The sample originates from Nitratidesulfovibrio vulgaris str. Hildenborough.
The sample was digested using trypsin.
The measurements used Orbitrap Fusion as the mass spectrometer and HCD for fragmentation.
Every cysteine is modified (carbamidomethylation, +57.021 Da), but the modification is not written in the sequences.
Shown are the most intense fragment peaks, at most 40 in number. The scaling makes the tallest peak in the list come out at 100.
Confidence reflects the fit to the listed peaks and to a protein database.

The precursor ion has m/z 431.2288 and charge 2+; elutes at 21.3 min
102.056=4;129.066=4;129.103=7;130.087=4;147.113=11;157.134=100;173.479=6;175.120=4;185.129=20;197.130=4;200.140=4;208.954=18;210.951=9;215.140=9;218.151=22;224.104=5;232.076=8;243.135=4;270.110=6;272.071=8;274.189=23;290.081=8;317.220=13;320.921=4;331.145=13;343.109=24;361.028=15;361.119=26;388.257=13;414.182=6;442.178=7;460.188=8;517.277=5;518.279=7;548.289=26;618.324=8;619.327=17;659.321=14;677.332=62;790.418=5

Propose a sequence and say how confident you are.
ALECAVAK (confidence 99%)

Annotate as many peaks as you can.
a2 at 157.134 | y6 at 677.332 | y5 at 548.289 | internal ECA at 361.119 | internal ECA-H2O at 343.109 | y2 at 218.151 | b2 at 185.129 | y6-H2O at 659.321 | internal CAV at 331.145 | y3 at 317.220 | y4 at 388.257 | y1 at 147.113 | internal LE-CO at 215.140 | internal ECAV at 460.188 | internal EC-H2O at 272.071 | internal EC at 290.081 | internal CA at 232.076 | y1-H2O at 129.103 | y7 at 790.418 | internal LE at 243.135 | y1-NH3 at 130.087 | imm. E at 102.056 | y2-H2O at 200.140

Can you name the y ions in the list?
y1, y2, y3, y4, y5, y6 and y7.

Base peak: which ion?
The peak at m/z 157.134 is a2: the first 2 residues (AL), charge 1+, minus CO.